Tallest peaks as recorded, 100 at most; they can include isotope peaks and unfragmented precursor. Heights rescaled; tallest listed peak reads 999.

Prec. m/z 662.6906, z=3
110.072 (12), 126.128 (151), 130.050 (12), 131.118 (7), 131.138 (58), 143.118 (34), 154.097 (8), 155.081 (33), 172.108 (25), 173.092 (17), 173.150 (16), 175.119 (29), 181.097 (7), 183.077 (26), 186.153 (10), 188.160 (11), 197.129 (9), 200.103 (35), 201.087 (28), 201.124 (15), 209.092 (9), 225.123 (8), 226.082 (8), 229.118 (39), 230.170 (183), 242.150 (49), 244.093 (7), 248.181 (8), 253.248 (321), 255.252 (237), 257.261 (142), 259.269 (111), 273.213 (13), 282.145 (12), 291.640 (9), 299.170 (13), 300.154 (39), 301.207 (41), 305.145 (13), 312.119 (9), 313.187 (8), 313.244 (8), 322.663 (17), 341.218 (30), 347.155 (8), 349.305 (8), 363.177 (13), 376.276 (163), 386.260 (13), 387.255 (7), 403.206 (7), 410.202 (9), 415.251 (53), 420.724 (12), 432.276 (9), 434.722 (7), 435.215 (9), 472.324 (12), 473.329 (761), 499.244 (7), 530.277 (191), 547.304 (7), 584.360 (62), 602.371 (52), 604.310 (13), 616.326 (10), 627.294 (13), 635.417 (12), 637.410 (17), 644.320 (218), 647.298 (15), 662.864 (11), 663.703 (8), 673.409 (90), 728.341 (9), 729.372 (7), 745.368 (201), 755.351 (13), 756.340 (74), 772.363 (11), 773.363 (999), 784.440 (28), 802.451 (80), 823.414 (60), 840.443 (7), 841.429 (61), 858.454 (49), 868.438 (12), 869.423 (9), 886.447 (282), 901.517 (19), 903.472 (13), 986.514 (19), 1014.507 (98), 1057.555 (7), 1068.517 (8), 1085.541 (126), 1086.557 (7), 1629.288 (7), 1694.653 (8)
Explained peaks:
126.128 → tag reporter
131.138 → tag reporter
172.108 → internal-QA-CO
173.092 → internal-EA-CO
183.077 → internal-EA-H2O
200.103 → internal-QA
201.087 → internal-EA
201.124 → internal-VE-CO
226.082 → internal-NE-H2O
229.118 → internal-VE
230.170 → cleaved tag
242.150 → internal-IQ
244.093 → internal-NE
273.213 → a1
282.145 → internal-AVE-H2O
299.170 → internal-QAV
300.154 → internal-AVE
301.207 → b1
313.187 → internal-IQA
376.276 → y1
387.255 → a2
415.251 → b2
473.329 → y2
530.277 → b3
584.360 → y3-H2O
602.371 → y3
616.326 → a4
627.294 → b4-NH3
644.320 → b4
673.409 → y4
745.368 → a5
755.351 → b5-H2O
756.340 → b5-NH3
773.363 → b5
784.440 → y5-H2O
802.451 → y5
858.454 → a6
868.438 → b6-H2O
869.423 → b6-NH3
886.447 → b6
901.517 → y6
986.514 → a7
1014.507 → b7
1068.517 → b8-NH3
1085.541 → b8
Possible sequences: {"(+229.16)-ANDNEIQAVEAEPK(+229.16)": 0.99}
Mods: a TMT 6/10/11-plex tag on the N-terminus and a TMT 6/10/11-plex tag on K14 | Formula: C79[13C]8H142N20[15N]2O30 | Matched intensity: 75%

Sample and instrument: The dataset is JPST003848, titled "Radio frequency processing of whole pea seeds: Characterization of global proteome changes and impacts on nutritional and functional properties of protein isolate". The sample comes from Lathyrus oleraceus subsp. oleraceus. The protease here was trypsin. The instrument in this experiment was Q Exactive.